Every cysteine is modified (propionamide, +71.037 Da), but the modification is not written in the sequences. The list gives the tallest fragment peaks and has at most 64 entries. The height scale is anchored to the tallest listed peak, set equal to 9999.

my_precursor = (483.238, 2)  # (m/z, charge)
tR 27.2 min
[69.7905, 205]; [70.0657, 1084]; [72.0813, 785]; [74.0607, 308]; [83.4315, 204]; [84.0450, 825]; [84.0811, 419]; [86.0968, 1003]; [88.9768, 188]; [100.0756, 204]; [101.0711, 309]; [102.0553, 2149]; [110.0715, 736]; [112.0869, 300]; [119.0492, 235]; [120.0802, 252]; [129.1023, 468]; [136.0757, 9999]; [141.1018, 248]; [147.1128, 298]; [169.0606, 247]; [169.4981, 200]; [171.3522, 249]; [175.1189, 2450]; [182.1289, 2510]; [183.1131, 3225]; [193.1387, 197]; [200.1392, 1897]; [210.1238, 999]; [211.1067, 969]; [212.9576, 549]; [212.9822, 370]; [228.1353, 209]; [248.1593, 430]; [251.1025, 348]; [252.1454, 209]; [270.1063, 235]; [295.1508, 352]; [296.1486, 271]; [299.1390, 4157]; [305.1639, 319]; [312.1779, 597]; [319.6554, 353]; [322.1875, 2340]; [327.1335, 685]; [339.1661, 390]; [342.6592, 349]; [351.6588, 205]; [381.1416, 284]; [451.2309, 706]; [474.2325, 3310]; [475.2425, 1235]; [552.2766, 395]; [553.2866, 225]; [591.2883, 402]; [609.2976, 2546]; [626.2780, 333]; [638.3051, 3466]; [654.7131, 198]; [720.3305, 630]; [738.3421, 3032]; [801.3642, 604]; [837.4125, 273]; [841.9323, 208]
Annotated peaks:
- imm V, 72.0813
- imm T, 74.0607
- imm E-H2O, 84.0450
- a1, 101.0711
- imm E, 102.0553
- imm R-NH3, 112.0869
- imm F, 120.0802
- y1, 175.1189
- a2, 200.1392
- b2-H2O, 210.1238
- b2-NH3, 211.1067
- b2, 228.1353
- y5-H2O^2, 296.1486
- y2-NH3, 305.1639
- y2, 322.1875
- b3-H2O, 339.1661
- y3, 451.2309
- prec-H2O^2, 474.2325
- y4, 552.2766
- y5-H2O, 591.2883
- y5, 609.2976
- b6-H2O, 626.2780
- y6-H2O, 720.3305
- y6, 738.3421
- y7, 837.4125
Interpretation: QVEGTEFR - 0.99
Elemental formula: C41H64N12O15
Monoisotopic mass: 964.4614 Da
Matched intensity: 42%
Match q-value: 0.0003
Protein match: Large ribosomal subunit protein mL62 (MRPL58, Q3T116)
Taxon: Bos taurus

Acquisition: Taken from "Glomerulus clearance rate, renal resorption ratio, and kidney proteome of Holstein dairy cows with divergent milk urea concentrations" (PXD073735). Sample from Bos taurus. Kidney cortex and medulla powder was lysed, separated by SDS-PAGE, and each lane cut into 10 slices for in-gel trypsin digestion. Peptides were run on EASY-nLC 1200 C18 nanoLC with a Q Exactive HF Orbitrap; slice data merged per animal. Sample conditions: strain: German Holstein; material: kidney cortex and medulla; medium: total mixed ration, 15% crude protein. Proteolysis: trypsin. Tandem mass spectra were obtained on Q Exactive HF.